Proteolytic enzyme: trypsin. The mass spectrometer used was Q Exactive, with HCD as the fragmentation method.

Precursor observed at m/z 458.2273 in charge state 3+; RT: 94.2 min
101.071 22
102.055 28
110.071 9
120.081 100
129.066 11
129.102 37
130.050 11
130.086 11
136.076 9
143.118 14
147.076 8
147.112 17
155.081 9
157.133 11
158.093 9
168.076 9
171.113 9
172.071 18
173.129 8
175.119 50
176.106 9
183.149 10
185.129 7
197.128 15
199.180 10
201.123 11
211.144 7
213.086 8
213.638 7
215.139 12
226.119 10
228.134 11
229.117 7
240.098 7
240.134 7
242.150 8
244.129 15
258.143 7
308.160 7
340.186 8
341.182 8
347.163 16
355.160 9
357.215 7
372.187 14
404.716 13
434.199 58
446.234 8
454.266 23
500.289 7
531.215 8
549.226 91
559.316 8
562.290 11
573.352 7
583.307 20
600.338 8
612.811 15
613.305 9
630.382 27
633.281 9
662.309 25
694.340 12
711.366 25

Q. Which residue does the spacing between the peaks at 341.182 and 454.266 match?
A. Measured gap 113.084 versus residue mass 113.084: a match to leucine or isoleucine (L/I).

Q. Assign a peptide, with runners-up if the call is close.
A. KDPLEQIDSGDR - near certain, 99%

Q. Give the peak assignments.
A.
* 101.071 = imm Q
* 102.055 = imm E
* 158.093 = y1-NH3
* 175.119 = y1
* 226.119 = b2-H2O
* 244.129 = b2
* 340.186 = internal PLE
* 341.182 = b3
* 347.163 = y3
* 434.199 = y4
* 454.266 = b4
* 531.215 = y5-H2O
* 549.226 = y5
* 583.307 = b5
* 662.309 = y6
* 694.340 = b6-NH3
* 711.366 = b6

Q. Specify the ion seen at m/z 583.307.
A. m/z 583.307: b5, the first 5 residues (KDPLE), charge 1+.

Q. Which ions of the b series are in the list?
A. b2, b3, b4, b5 and b6.